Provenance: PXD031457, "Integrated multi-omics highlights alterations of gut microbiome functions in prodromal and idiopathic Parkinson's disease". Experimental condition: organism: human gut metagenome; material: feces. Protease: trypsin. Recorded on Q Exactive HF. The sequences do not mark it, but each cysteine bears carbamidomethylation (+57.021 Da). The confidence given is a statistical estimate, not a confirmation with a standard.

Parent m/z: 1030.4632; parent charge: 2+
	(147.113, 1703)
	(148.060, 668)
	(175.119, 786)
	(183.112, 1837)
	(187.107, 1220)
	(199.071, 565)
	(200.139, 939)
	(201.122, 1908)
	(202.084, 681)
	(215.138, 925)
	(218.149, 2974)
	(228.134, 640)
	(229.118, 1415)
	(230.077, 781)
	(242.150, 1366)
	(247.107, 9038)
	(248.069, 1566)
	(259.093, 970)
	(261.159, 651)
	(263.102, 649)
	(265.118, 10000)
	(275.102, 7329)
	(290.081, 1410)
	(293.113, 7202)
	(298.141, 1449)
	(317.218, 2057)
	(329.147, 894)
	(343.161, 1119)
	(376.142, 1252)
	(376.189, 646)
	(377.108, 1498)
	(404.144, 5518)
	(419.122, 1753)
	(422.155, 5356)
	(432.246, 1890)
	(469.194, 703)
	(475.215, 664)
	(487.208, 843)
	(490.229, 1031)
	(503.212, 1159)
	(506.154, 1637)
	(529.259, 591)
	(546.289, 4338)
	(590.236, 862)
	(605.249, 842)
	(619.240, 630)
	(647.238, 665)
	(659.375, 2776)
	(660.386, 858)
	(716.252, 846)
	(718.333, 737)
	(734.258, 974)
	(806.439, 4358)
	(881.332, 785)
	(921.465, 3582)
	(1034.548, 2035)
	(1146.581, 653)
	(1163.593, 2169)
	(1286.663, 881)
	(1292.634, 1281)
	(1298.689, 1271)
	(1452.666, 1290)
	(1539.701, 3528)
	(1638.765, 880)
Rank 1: EYEVSCEELDFLNDVAK
Reliability: secure, 99%
PTMs: only the fixed ones; Theoretical neutral mass: 2058.9092 Da; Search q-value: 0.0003; Precursor neutral mass: 2058.912 Da; Residues the ladder does not order: E1-Y2
Explained peaks:
	(147.113, 1703) y1
	(148.060, 668) ?
	(175.119, 786) ?
	(183.112, 1837) ?
	(187.107, 1220) int. VS
	(199.071, 565) ?
	(200.139, 939) y2-H2O
	(201.122, 1908) y2-NH3
	(202.084, 681) ?
	(215.138, 925) ?
	(218.149, 2974) y2
	(228.134, 640) int. LN
	(229.118, 1415) int. EV
	(230.077, 781) int. ND
	(242.150, 1366) ?
	(247.107, 9038) ?
	(248.069, 1566) int. SC
	(259.093, 970) int. EE
	(261.159, 651) int. FL
	(263.102, 649) int. DF
	(265.118, 10000) a2
	(275.102, 7329) b2-H2O
	(290.081, 1410) int. CE
	(293.113, 7202) b2
	(298.141, 1449) ?
	(317.218, 2057) y3
	(329.147, 894) int. NDV
	(343.161, 1119) int. LND
	(376.142, 1252) ?
	(376.189, 646) int. LDF
	(377.108, 1498) ?
	(404.144, 5518) b3-H2O
	(419.122, 1753) int. CEE
	(422.155, 5356) b3
	(432.246, 1890) y4
	(469.194, 703) ?
	(475.215, 664) ?
	(487.208, 843) ?
	(490.229, 1031) int. DFLN
	(503.212, 1159) b4-H2O
	(506.154, 1637) int. SCEE
	(529.259, 591) y5-NH3
	(546.289, 4338) y5
	(590.236, 862) ?
	(605.249, 842) ?
	(619.240, 630) ?
	(647.238, 665) ?
	(659.375, 2776) y6
	(660.386, 858) ?
	(716.252, 846) ?
	(718.333, 737) ?
	(734.258, 974) ?
	(806.439, 4358) y7
	(881.332, 785) ?
	(921.465, 3582) y8
	(1034.548, 2035) y9
	(1146.581, 653) ?
	(1163.593, 2169) y10
	(1286.663, 881) ?
	(1292.634, 1281) y11
	(1298.689, 1271) ?
	(1452.666, 1290) y12
	(1539.701, 3528) y13
	(1638.765, 880) y14